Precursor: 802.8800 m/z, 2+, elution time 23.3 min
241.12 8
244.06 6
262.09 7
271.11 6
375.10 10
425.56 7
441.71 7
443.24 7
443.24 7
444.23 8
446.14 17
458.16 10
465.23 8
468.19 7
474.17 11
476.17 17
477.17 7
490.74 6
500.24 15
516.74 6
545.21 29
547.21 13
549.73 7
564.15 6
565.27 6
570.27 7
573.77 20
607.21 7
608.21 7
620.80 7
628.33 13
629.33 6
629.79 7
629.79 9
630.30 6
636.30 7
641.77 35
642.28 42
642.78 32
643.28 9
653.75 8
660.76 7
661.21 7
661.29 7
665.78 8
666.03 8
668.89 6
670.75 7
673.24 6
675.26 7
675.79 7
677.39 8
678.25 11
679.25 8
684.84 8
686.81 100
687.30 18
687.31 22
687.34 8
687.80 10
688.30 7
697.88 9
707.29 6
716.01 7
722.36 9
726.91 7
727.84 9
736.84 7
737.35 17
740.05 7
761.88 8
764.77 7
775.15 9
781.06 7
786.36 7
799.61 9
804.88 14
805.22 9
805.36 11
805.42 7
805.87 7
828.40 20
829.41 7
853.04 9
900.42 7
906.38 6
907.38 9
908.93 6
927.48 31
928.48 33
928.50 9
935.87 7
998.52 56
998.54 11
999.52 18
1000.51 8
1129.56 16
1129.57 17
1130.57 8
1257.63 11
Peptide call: TK(gg)VGQAEVAMQDVD
Match probability: 99%
Monoisotopic mass: 1603.7512 Da
Bond coverage: 10 of 13
Observed mass: 1603.745 Da
Order taken from the database: T1-V3, V13-D14
Peak labels: 443.24: b3, 458.16: y4-H2O, 476.17: y4, 477.17: y4 isotope, 500.24: b4, 607.21: y5, 628.33: b5, 629.33: b5 isotope, 661.21: y6-NH3, 678.25: y6, 686.81: b12^2+, 828.40: b7, 829.41: b7 isotope, 906.38: y8, 927.48: b8, 998.52: b9, 1129.57: b10, 1130.57: b10 isotope, 1257.63: b11

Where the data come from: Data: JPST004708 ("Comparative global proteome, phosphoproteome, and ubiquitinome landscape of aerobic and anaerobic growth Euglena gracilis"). organism=Euglena gracilis. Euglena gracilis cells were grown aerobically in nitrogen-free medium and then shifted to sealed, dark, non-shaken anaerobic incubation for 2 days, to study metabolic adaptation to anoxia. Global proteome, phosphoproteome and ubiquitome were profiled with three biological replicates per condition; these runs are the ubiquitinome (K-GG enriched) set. Experimental condition: strain: NIES-48; material: cells; treatment: aerobic; medium: nitrogen-free modified Cramer-Myers medium pH 3.5; extract: K-epsilon-GG ubiquitin remnant peptide enrichment; method: timsTOF HT, 60 min gradient, DDA. Enzyme used for proteolysis: trypsin. Fragments were measured at unit resolution, so match them within 0.5 m/z.